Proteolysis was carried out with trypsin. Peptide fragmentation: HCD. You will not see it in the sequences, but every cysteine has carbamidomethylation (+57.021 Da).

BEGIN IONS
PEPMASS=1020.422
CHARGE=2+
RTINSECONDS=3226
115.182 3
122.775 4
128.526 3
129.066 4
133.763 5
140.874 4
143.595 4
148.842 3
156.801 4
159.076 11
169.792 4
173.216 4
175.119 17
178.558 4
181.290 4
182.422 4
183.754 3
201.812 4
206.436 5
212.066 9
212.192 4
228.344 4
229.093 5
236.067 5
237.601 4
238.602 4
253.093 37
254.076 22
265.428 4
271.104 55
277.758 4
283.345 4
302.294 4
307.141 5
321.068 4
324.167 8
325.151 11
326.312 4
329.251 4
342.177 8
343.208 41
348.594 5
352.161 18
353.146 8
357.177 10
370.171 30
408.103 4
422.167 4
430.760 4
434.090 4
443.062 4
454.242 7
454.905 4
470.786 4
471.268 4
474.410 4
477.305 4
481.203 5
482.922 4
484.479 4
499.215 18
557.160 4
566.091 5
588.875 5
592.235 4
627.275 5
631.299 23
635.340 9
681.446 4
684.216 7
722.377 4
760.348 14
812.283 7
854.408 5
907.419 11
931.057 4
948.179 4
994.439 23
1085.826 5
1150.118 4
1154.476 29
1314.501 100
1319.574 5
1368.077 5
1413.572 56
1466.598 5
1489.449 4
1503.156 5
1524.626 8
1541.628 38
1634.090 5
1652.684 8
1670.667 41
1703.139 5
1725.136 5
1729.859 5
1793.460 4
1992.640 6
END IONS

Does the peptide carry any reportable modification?
Yes, the peptide bears acetylation on the N-terminus.

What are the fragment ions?
175.119,y(1) +R
343.208,y(3) +PA
471.268,y(4) +Q
631.299,y(5) +C
760.348,y(6) +E
907.419,y(7) +F
994.439,y(8) +S
1154.476,y(9) +C
1314.501,y(10) +C
1413.572,y(11) +V
1541.628,y(12) +Q
1670.667,y(13) +E
271.104,b(2) +(ac)-NN
370.171,b(3) +V
499.215,b(4) +E
627.275,b(5) +Q
454.242,y(4)-17
253.093,b(2)-18
254.076,b(2)-17
352.161,b(3)-18
353.146,b(3)-17
481.203,b(4)-18
129.066,a(1)
342.177,a(3)
321.068,int CC
357.177,int VEQ
408.103,int CCS

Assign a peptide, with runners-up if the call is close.
(ac)-NNVEQVCCSFECQPAR (99%)

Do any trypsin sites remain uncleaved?
The peptide contains none.